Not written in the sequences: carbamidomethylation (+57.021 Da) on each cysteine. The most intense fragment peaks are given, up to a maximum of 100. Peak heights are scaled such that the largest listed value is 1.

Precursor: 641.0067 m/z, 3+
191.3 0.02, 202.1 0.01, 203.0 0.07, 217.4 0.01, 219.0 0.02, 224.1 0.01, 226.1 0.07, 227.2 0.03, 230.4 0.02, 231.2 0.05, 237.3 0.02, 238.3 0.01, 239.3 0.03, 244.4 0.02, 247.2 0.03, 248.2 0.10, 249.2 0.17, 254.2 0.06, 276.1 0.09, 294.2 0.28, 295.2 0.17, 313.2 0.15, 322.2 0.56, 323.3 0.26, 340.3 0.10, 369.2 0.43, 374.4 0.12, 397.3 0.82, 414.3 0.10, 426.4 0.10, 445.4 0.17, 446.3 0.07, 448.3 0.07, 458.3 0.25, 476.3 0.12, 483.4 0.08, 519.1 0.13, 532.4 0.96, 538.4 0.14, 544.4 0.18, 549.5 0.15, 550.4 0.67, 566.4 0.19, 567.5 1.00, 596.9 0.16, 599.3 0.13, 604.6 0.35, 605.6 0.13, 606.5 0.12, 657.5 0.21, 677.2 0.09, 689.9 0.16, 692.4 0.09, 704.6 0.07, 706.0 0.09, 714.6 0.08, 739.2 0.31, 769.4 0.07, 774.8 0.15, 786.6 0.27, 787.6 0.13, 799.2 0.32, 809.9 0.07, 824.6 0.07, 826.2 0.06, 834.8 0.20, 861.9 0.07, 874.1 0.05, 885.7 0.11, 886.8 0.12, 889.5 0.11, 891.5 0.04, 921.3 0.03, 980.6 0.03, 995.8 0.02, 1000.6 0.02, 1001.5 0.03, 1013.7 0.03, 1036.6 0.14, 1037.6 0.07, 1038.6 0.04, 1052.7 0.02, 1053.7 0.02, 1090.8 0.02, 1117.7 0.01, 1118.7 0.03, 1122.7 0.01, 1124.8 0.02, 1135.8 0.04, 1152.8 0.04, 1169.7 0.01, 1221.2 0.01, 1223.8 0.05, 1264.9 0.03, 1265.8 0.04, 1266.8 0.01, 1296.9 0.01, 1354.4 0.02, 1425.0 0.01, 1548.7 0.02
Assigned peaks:
y3+ +NLK: 374.4
y5+ +VA: 544.4
y6+ +L: 657.5
y7+ +E: 786.6
y8+ +V: 885.7
y14++: 799.2
y15++ +A: 834.8
b2+ +[Delta:H(2)C(2)]-NL: 254.2
b4+ +AT: 426.4
b5++ +A: 249.2
b8+ +YDN: 889.5
b9+ +F: 1036.6
b9++: 519.1
b10+ +V: 1135.8
b11+ +E: 1264.9
b13++ +LV: 739.2
b14++ +A: 774.8
b10-NH3+: 1118.7
a2+: 226.1
y4+ or b8++: 445.4
y7+ M+1: 787.6
b9+ M+1: 1037.6
Ranking:
1. [Delta:H(2)C(2)]-NLATAYDNFVELVANLK (confidence 0.85)
Mods: an acetaldehyde adduct on the N-terminus
Precursor mass error: -0.5 ppm
Source protein: Programmed cell death 6-interacting protein (PDCD6IP, Q8WUM4)
Protein positions: 655-671
Organism: Homo sapiens
Measured neutral mass: 1919.998 Da
Order not shown by the fragments: N1-L2, Y6-N8, N15-K17

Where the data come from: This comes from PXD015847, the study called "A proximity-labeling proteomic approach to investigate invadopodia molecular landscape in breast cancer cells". Sample from Homo sapiens. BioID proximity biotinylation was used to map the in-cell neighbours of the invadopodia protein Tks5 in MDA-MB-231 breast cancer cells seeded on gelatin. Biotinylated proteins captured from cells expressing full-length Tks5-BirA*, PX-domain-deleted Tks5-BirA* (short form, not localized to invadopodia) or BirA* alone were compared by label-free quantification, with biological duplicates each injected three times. Conditions of this sample: strain: MDA-MB-231; material: cells; extract: avidin pulldown of biotinylated proteins. Digestion protease: trypsin. The instrument in this experiment was LTQ Orbitrap Velos. Fragment masses are of low resolution, good to about 0.5 m/z.